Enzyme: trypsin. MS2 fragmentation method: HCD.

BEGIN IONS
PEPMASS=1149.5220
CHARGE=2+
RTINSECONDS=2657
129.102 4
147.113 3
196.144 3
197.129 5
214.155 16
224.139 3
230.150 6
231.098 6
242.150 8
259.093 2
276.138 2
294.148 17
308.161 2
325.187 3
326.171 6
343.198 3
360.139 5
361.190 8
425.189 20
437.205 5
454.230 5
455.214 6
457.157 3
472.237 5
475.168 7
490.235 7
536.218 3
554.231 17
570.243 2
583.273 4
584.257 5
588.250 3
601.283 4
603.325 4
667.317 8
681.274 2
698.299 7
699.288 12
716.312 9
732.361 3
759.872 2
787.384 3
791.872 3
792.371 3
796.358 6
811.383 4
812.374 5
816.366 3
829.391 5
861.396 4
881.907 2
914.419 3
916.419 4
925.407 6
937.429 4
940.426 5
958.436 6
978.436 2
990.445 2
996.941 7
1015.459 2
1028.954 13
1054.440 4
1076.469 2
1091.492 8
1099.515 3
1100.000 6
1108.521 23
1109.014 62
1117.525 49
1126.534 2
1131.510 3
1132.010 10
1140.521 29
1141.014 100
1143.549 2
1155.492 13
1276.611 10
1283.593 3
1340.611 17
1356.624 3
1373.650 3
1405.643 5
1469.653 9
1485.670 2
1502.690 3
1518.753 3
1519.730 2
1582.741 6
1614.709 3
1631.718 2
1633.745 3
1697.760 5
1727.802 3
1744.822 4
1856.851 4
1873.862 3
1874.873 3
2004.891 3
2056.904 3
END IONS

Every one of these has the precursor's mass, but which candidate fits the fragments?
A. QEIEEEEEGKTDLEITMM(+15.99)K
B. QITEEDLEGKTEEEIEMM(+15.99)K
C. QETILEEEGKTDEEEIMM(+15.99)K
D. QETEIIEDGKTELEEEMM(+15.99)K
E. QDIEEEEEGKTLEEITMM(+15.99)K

Choose B, QITEEDLEGKTEEEIEMM(+15.99)K. The counts of b and y ions that match are 7 for A, 36 for B, 15 for C, 20 for D and 7 for E.

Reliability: near certain
Assigned peaks:
129.102 y_1-18
147.113 y_1
214.155 a_2
224.139 b_2-18
230.150 y_2-64
231.098 int(TE)
242.150 b_2
259.093 int(EE)
276.138 y_2-18
294.148 y_2
325.187 b_3-18
326.171 b_3-17
343.198 b_3
360.139 int(TEE)
361.190 y_3-64
425.189 y_3
454.230 b_4-18
455.214 b_4-17
472.237 b_4
475.168 int(TEED)
490.235 y_4-64
536.218 y_4-18
554.231 y_4
583.273 b_5-18
584.257 b_5-17
601.283 b_5
667.317 y_5
698.299 b_6-18
699.288 b_6-17
716.312 b_6
732.361 y_6-64
759.872 y_13-64^2+
791.872 y_13^2+
792.371 y_13^2+ 13C
796.358 y_6
811.383 b_7-18
812.374 b_7-17
816.366 b_14^2+
829.391 b_7
925.407 y_7
937.429 b_16^2+
940.426 b_8-18
958.436 b_8
978.436 y_16^2+
990.445 y_8-64
1015.459 b_9
1028.954 y_17^2+
1054.440 y_8
1076.469 b_18^2+
1091.492 y_9-64
1117.525 parent-64^2+
1126.534 b_10-17
1140.521 parent-18^2+
1141.014 parent-17^2+
1143.549 b_10
1155.492 y_9
1276.611 y_11-64
1283.593 y_10
1340.611 y_11
1356.624 b_12-17
1373.650 b_12
1469.653 y_12
1485.670 b_13-17
1502.690 b_13
1582.741 y_13
1614.709 b_14-17
1631.718 b_14
1697.760 y_14
1727.802 b_15-17
1744.822 b_15
1856.851 b_16-17
1873.862 b_16
1874.873 b_16 13C
2004.891 b_17
2056.904 y_17